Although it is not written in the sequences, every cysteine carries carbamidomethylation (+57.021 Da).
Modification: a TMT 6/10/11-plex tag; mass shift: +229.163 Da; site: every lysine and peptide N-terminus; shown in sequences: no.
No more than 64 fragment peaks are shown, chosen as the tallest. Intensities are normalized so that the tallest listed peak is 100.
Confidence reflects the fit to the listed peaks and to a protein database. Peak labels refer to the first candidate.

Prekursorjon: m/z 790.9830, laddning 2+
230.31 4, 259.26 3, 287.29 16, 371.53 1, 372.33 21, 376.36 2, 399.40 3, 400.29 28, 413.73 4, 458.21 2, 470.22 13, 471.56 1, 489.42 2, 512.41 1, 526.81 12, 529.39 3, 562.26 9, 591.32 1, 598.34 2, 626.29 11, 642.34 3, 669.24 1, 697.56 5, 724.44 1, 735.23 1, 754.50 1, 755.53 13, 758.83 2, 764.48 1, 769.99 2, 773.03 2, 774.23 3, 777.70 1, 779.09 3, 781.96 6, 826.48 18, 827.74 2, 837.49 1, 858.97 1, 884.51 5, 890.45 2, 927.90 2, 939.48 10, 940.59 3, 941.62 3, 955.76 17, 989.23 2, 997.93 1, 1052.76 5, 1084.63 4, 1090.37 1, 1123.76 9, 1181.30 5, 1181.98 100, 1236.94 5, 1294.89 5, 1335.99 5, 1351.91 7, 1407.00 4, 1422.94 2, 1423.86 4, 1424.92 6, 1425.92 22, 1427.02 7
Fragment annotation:
* 259.26 = a1
* 287.29 = b1
* 372.33 = a2
* 400.29 = b2
* 529.39 = y5
* 598.34 = a4
* 626.29 = b4
* 642.34 = y6
* 697.56 = b5
* 755.53 = y7
* 826.48 = b6
* 884.51 = y8
* 939.48 = b7
* 940.59 = b7 M+1
* 955.76 = y9
* 1052.76 = b8
* 1084.63 = y10
* 1123.76 = b9
* 1181.98 = y11
* 1236.94 = b10
* 1294.89 = y12
* 1335.99 = b11
* 1407.00 = b12
Shortlist:
#1 GLPEAELLALVAR (very high, 99%)
Mods: only the fixed ones | Precursor error: +0.9 ppm | Matched intensity: 67% | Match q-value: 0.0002 | Observed mass: 1579.951 Da

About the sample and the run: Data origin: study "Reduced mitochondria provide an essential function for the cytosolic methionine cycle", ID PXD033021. Sample origin: Paratrimastix pyriformis. Sample conditions: material: cells; tmt channels: differential centrifugation subcellular fractions (LOPIT). The proteins were cleaved with trypsin. Fragmentation was carried out by CID, with Orbitrap Fusion as the instrument. Low-resolution MS/MS; allow 0.5 m/z on fragment masses.